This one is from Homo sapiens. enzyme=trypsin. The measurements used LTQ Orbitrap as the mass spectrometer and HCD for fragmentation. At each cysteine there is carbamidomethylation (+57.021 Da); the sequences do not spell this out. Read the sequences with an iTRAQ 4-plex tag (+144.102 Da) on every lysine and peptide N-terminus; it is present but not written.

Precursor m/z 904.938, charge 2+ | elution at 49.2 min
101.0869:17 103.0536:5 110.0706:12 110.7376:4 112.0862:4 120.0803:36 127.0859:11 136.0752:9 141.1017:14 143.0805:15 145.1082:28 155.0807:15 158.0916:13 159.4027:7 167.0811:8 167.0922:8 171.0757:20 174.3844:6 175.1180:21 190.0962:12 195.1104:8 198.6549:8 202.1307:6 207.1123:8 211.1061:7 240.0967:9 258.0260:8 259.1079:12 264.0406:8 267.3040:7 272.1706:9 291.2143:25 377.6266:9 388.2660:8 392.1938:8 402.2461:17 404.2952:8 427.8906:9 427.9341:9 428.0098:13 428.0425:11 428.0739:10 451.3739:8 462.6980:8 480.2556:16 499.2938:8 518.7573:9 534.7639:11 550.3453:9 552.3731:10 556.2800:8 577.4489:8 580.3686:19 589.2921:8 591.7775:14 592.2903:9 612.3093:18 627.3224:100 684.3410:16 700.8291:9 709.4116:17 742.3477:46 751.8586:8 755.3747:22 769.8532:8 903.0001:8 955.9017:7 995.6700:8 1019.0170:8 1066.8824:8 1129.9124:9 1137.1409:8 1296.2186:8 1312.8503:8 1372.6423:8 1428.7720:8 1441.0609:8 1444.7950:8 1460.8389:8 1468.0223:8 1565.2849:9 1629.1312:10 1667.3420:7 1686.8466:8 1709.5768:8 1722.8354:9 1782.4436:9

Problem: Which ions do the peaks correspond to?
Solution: 175.1180 y1; 480.2556 y4; 627.3224 y5; 742.3477 y6; 580.3686 b2; 709.4116 b3; 591.7775 b7++; 700.8291 b9++; 158.0916 y1-NH3; 392.1938 y3-NH3; 552.3731 a2; 112.0862 immonium R-NH3; 120.0803 immonium F; 136.0752 immonium Y; 145.1082 intact tag

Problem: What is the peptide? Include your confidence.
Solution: YKEENDDFASFR (confident)

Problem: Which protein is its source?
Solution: Histidine-rich glycoprotein (HRG, P04196), residues 165 to 176.

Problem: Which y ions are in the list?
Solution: y1, y4, y5 and y6.